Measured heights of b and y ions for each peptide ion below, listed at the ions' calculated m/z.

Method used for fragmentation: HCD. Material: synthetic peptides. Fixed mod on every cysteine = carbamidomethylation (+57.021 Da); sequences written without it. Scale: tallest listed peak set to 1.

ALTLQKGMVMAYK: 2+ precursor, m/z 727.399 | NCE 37
147.1128	0.95 <y(1)>
185.1284	0.99 <b(2)>
286.1761	1.00 <b(3)>
310.1761	0.76 <y(2)>
512.2537	0.49 <y(4)>
528.2725	0.13 <y(9)^2+>
584.8145	0.09 <y(10)^2+>
611.3221	0.23 <y(5)>
655.4138	0.09 <b(6)>
712.4352	0.14 <b(7)>
742.3626	0.10 <y(6)>
799.3841	0.77 <y(7)>
843.4757	0.21 <b(8)>
927.4791	0.68 <y(8)>
942.5441	0.12 <b(9)>
1055.5376	0.27 <y(9)>
1168.6217	0.17 <y(10)>

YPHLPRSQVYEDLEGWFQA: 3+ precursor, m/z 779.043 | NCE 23
218.1135	0.38 <y(2)>
365.1819	0.22 <y(3)>
621.3250	0.07 <b(10)^2+>
743.3597	0.17 <b(12)^2+>
799.9017	0.14 <b(13)^2+>
850.4094	0.06 <y(7)>
864.4230	0.36 <b(14)^2+>
892.9338	0.83 <b(15)^2+>
985.9734	1.00 <b(16)^2+>
1038.0027	0.05 <y(17)^2+>
1059.5076	0.59 <b(17)^2+>

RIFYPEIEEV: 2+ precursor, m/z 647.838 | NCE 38
118.0863	0.15 <y(1)>
247.1288	0.02 <y(2)>
270.1924	0.04 <b(2)>
417.2609	0.08 <b(3)>
580.3242	0.32 <b(4)>
677.3770	0.02 <b(5)>
806.4196	1.00 <b(6)>
919.5036	0.12 <b(7)>
1048.5463	0.17 <b(8)>
1177.5887	0.04 <b(9)>

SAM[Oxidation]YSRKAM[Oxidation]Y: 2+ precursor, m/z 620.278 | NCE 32
159.0764	0.65 <b(2)>
182.0812	0.15 <y(1)>
306.1118	0.38 <b(3)>
329.1166	0.41 <y(2)>
456.2238	0.26 <b(8)^2+>
529.7415	0.28 <b(9)^2+>
541.2439	0.58 <y(8)^2+>
576.7625	0.19 <y(9)^2+>
771.3818	0.66 <y(6)>
911.4404	0.37 <b(8)>
934.4451	1.00 <y(7)>
1081.4805	0.24 <y(8)>

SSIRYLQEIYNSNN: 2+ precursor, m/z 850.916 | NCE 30
133.0608	0.24 <y(1)>
175.0713	0.01 <b(2)>
247.1037	0.28 <y(2)>
334.1357	0.27 <y(3)>
424.7349	0.04 <b(7)^2+>
444.2565	0.13 <b(4)>
448.1786	0.15 <y(4)>
489.2562	0.19 <b(8)^2+>
545.7982	0.06 <b(9)^2+>
607.3198	0.07 <b(5)>
611.2420	0.16 <y(5)>
627.3299	0.03 <b(10)^2+>
684.3513	0.02 <b(11)^2+>
720.4039	0.29 <b(6)>
724.3260	0.03 <y(6)>
727.8674	0.09 <b(12)^2+>
784.8888	0.01 <b(13)^2+>
848.4625	0.38 <b(7)>
977.5051	0.95 <b(8)>
1090.5891	1.00 <b(9)>
1094.5112	0.02 <y(9)>
1253.6525	0.62 <b(10)>
1367.6954	0.35 <b(11)>
1454.7274	0.12 <b(12)>
1568.7704	0.02 <b(13)>

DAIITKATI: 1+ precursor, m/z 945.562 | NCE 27
187.0713	0.05 <b(2)>
233.1496	0.01 <y(2)>
300.1554	0.93 <b(3)>
413.2395	0.51 <b(4)>
432.2816	0.35 <y(4)>
514.2871	0.47 <b(5)>
533.3293	0.48 <y(5)>
642.3821	0.14 <b(6)>
646.4134	0.16 <y(6)>
713.4192	1.00 <b(7)>
759.4974	0.03 <y(7)>
814.4669	0.49 <b(8)>
830.5346	0.04 <y(8)>

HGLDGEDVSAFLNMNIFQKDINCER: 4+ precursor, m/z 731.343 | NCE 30
175.1190	0.07 <y(1)>
195.0876	0.02 <b(2)>
308.1717	0.04 <b(3)>
362.6485	0.05 <b(7)^2+>
412.1827	0.05 <b(8)^2+>
423.1987	0.08 <b(4)>
455.6987	0.13 <b(9)^2+>
464.1922	0.05 <y(3)>
467.7242	0.06 <y(7)^2+>
480.2201	0.06 <b(5)>
491.2173	0.04 <b(10)^2+>
531.7535	0.03 <y(8)^2+>
578.2351	0.16 <y(4)>
605.2877	0.11 <y(9)^2+>
609.2627	0.18 <b(6)>
621.2935	0.03 <b(12)^2+>
661.8297	0.06 <y(10)^2+>
691.3192	0.14 <y(5)>
718.8512	0.22 <y(11)^2+>
724.2897	1.00 <b(7)>
784.3714	0.23 <y(12)^2+>
806.3461	0.15 <y(6)>
823.3581	0.31 <b(8)>
841.3929	0.73 <y(13)^2+>
897.9349	0.57 <y(14)^2+>
910.3901	0.09 <b(9)>
971.4691	0.54 <y(15)^2+>
981.4272	0.34 <b(10)>
1006.9877	0.23 <y(16)^2+>
1050.5037	0.32 <y(17)^2+>
1062.4996	0.08 <y(8)>
1128.4956	0.17 <b(11)>
1209.5681	0.15 <y(9)>
1436.6951	0.03 <y(11)>

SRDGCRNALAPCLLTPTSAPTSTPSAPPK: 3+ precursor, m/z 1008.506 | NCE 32
147.1128	0.06 <y(1)>
244.1656	0.22 <y(2)>
341.2183	1.00 <y(3)>
359.1674	0.08 <b(3)>
412.2554	0.04 <y(4)>
515.7460	0.02 <b(9)^2+>
551.2645	0.05 <b(10)^2+>
596.3402	0.11 <y(6)>
679.8063	0.03 <b(12)^2+>
736.3483	0.05 <b(13)^2+>
792.8903	0.10 <b(14)^2+>
843.4141	0.23 <b(15)^2+>
942.4644	0.05 <b(17)^2+>
982.5204	0.08 <y(10)>
985.9804	0.06 <b(18)^2+>
1021.4990	0.33 <b(19)^2+>
1120.5492	0.05 <b(21)^2+>
1140.5895	0.02 <y(12)>
1164.0652	0.04 <b(22)^2+>
1214.5890	0.16 <b(23)^2+>
1306.6315	0.15 <b(25)^2+>
1333.1754	0.04 <y(26)^2+>
1338.6899	0.12 <y(14)>
1342.1500	0.53 <b(26)^2+>

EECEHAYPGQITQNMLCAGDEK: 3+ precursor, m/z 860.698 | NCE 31
147.1128	0.20 <y(1)>
276.1554	0.27 <y(2)>
391.1823	0.10 <y(3)>
448.2038	0.27 <y(4)>
519.2409	0.38 <y(5)>
601.2325	0.18 <b(10)^2+>
679.2715	0.68 <y(6)>
685.2246	0.22 <b(5)>
708.2985	0.07 <b(12)^2+>
756.2617	0.49 <b(6)>
792.3557	0.51 <y(7)>
831.3847	0.07 <y(15)^2+>
919.3251	1.00 <b(7)>
923.3961	0.29 <y(8)>
1037.4391	0.44 <y(9)>
1073.3993	0.11 <b(9)>
1165.4977	0.13 <y(10)>
1201.4579	0.45 <b(10)>
1266.5453	0.38 <y(11)>
1314.5419	0.12 <b(11)>